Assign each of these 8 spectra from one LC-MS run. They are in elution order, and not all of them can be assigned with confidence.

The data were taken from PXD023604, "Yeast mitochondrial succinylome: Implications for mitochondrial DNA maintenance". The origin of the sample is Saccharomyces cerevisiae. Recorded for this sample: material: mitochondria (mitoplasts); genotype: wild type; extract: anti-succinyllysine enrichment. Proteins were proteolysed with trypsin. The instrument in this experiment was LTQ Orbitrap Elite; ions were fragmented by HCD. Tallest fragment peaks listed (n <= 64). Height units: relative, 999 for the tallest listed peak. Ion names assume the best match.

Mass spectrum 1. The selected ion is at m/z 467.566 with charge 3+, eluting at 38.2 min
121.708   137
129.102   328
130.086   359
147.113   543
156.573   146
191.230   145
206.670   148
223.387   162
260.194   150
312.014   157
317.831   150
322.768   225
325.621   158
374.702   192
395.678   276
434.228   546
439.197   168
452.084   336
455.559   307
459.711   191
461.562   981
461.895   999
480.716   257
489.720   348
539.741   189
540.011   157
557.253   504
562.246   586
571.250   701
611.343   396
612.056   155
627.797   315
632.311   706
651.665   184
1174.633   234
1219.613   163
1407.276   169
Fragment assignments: 147.113 y1 +K; 260.194 y2 +L; 611.343 y5 +STY; 374.702 y6²⁺ +H; 632.311 y10²⁺; 395.678 b6²⁺; 439.197 b7²⁺ +S; 489.720 b8²⁺ +T; 571.250 b9²⁺ +Y; 627.797 b10²⁺ +L; 129.102 y1-H2O; 130.086 y1-NH3; 480.716 b8-H2O²⁺; 562.246 b9-H2O²⁺; 461.562 p-H2O³⁺; 461.895 p-NH3³⁺
Call: HSAK[+100.0160]EHSTYLK, probability 99%
Monoisotopic mass: 1399.6732 Da
Matched intensity: 62%
Cleavages seen: 7 of 10
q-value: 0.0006
Source protein: Carnitine O-acetyltransferase, mitochondrial (CAT2, P32796)
Species: Saccharomyces cerevisiae

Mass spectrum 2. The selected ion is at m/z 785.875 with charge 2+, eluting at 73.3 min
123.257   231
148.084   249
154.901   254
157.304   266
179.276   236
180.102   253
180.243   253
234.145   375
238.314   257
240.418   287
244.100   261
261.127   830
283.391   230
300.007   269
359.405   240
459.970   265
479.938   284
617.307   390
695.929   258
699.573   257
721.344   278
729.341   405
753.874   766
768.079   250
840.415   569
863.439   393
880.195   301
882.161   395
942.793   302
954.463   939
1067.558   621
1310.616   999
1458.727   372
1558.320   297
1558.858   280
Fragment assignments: 234.145 y2 +SK; 840.415 y6; 954.463 y7 +N; 1067.558 y8 +L; 1310.616 y10 +DQ; 729.341 y11²⁺ +M[+15.9949]; 261.127 b2 +IM[+15.9949]; 617.307 b5 +DQL
Call: IM[+15.9949]DQLNNK[+100.0160]TYSK, probability 95%
Monoisotopic mass: 1569.7345 Da
Matched intensity: 39%
Cleavages seen: 6 of 11
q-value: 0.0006
Source protein: Aminomethyltransferase, mitochondrial (GCV1, P48015)
Species: Saccharomyces cerevisiae

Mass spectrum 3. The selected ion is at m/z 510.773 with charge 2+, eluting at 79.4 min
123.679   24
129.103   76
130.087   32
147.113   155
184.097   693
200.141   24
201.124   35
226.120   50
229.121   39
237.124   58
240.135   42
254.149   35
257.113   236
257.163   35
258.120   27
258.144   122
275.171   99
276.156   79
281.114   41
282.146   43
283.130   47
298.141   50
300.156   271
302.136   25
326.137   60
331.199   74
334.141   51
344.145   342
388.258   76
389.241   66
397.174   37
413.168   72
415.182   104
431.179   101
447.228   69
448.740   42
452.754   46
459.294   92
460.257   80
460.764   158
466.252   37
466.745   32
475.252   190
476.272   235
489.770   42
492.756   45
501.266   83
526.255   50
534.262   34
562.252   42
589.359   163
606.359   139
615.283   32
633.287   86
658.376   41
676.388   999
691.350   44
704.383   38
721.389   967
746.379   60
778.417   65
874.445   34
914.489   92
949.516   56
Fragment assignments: 147.113 y1 +K; 275.171 y2 +Q; 388.258 y3 +L; 459.294 y4 +A; 606.359 y5 +F; 721.389 y6 +D; 949.516 y7 +K[+100.0160]; 475.252 y7²⁺; 300.156 b2 +AK[+100.0160]; 415.182 b3 +D; 562.252 b4 +F; 633.287 b5 +A; 746.379 b6 +L; 874.445 b7 +Q; 129.103 y1-H2O; 130.087 y1-NH3; 257.163 y2-H2O; 258.144 y2-NH3; 466.252 y7-H2O²⁺; 466.745 y7-NH3²⁺; 282.146 b2-H2O; 283.130 b2-NH3; 397.174 b3-H2O; 615.283 b5-H2O; 334.141 DFA internal; 447.228 DFAL internal; 460.257 FALQ internal
Call: AK[+100.0160]DFALQK, probability 99%
Monoisotopic mass: 1019.5288 Da
Matched intensity: 41%
Cleavages seen: 7 of 7
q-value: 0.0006
Source protein: GrpE protein homolog, mitochondrial (MGE1, P38523)
Species: Saccharomyces cerevisiae

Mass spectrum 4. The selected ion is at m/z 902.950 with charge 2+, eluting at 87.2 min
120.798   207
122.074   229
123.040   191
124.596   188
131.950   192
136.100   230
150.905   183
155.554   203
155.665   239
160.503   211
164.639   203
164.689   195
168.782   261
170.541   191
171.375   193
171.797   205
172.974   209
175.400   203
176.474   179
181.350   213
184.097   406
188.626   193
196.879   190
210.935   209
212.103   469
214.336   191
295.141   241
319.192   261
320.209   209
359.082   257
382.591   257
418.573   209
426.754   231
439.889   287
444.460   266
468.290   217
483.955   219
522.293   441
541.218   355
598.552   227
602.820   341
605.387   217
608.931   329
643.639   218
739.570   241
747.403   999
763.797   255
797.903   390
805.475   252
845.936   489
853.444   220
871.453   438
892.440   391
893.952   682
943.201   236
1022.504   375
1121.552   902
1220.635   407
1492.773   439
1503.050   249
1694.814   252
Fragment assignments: 522.293 y3 +FK[+100.0160]K; 747.403 y5 +PQ; 1022.504 y7 +M[+15.9949]Q; 1121.552 y8 +V; 1220.635 y9 +V; 1492.773 y12 +GNT; 845.936 y14²⁺ +PT; 212.103 b2 +NP; 295.141 b3-H2O; 893.952 p-H2O²⁺
Call: NPTGNTVVM[+15.9949]QPQFK[+100.0160]K, probability 80%; NPTGNTVVM[+15.9949]QPQFKK[+100.0160], probability 15%
Source protein: Small ribosomal subunit protein mS46 (RSM28, Q03430)
Species: Saccharomyces cerevisiae

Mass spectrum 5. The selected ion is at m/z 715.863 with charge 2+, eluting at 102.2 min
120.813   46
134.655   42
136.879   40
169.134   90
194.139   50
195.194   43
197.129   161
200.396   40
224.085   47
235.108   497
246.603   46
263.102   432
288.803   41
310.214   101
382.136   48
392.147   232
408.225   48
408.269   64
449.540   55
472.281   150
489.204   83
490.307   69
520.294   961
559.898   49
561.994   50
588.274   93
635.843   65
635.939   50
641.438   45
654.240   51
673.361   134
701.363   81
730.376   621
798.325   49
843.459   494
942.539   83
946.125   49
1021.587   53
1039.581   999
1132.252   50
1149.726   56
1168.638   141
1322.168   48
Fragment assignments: 472.281 y3 +PK[+100.0160]K; 673.361 y5 +SN; 730.376 y6 +G; 843.459 y7 +I; 942.539 y8 +V; 1039.581 y9 +P; 520.294 y9²⁺; 1168.638 y10 +E; 263.102 b2 +DF; 392.147 b3 +E; 489.204 b4 +P; 588.274 b5 +V; 701.363 b6 +I; 1021.587 y9-H2O; 235.108 a2; 169.134 PV-CO internal; 197.129 PV internal; 310.214 PVI internal
Call: DFEPVIGSNPK[+100.0160]K, probability 90%; DFEPVIGSNPKK[+100.0160], probability 5%
Monoisotopic mass: 1429.7089 Da
Matched intensity: 81%
Cleavages seen: 7 of 11
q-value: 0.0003
Source protein: Uncharacterized protein YKL065W-A (YKL065W-A, Q2V2P2)
Species: Saccharomyces cerevisiae

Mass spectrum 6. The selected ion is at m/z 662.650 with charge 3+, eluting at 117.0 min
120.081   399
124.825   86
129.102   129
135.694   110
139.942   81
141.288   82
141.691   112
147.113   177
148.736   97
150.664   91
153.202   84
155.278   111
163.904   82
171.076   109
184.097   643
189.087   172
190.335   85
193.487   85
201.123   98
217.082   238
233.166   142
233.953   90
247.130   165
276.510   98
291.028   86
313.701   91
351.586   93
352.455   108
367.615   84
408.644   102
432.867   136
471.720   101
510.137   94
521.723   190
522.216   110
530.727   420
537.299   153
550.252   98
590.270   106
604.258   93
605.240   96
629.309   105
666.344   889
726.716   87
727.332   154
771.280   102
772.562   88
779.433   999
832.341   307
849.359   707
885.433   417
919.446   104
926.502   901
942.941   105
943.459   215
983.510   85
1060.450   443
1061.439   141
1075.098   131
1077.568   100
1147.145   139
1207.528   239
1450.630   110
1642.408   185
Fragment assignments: 147.113 y1 +K; 537.299 y4 +NYL; 666.344 y5 +E; 779.433 y6 +I; 926.502 y7 +F; 885.433 y13²⁺; 942.941 y14²⁺ +D; 217.082 b2 +TD; 832.341 b7; 1060.450 b8 +K[+100.0160]; 530.727 b8²⁺; 1207.528 b9 +F; 604.258 b9²⁺; 129.102 y1-H2O; 521.723 b8-H2O²⁺; 522.216 b8-NH3²⁺; 189.087 a2; 120.081 Imm-F
Call: TDNKDEEK[+100.0160]FIENYLK, probability 99%
Monoisotopic mass: 1984.9266 Da
Matched intensity: 51%
Cleavages seen: 8 of 14
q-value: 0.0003
Source protein: ATP synthase subunit K, mitochondrial (ATP19, P81451)
Species: Saccharomyces cerevisiae

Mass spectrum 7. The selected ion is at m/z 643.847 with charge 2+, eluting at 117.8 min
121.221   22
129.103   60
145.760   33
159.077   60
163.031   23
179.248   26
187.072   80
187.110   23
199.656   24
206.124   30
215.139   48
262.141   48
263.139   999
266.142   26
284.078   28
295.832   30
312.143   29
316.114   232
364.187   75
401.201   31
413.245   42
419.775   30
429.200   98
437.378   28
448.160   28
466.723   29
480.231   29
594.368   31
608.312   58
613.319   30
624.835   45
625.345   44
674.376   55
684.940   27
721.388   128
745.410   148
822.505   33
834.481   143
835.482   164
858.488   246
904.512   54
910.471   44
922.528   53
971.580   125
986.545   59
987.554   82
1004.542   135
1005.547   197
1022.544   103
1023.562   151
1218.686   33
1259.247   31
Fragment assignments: 262.141 y2 +KD; 674.376 y5 +K[+100.0160]IA; 745.410 y6 +A; 858.488 y7 +L; 971.580 y8 +I; 187.072 b2 +DA; 316.114 b3 +E; 429.200 b4 +I; 613.319 b6 +LA; 159.077 a2; 401.201 a4
Call: DAEILAK[+100.0160]IAKD, probability 98%
Monoisotopic mass: 1285.6765 Da
Matched intensity: 26%
Cleavages seen: 6 of 10
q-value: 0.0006
Source protein: 10 kDa heat shock protein, mitochondrial (HSP10, P38910)
Species: Saccharomyces cerevisiae

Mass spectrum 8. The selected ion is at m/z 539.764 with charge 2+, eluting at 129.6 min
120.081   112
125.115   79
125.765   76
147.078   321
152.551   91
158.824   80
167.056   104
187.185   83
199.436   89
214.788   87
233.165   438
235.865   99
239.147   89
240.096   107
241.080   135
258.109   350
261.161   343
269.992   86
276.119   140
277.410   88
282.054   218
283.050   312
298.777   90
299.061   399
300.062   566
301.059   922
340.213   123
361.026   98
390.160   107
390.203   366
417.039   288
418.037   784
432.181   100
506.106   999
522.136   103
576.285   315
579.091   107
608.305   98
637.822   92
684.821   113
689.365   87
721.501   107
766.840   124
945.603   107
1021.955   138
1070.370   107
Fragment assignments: 147.078 y1 +Q; 276.119 y2 +E; 390.160 y3 +N; 261.161 b2 +FL; 390.203 b3 +E; 576.285 b4 +W; 689.365 b5 +L; 258.109 y2-H2O; 233.165 a2; 120.081 Imm-F
Call: FLEWLNEQ, probability 99%
Monoisotopic mass: 1077.5131 Da
Matched intensity: 26%
Cleavages seen: 6 of 7
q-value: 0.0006
Source protein: Cytochrome c oxidase subunit 2 (COX2, P00410)
Species: Saccharomyces cerevisiae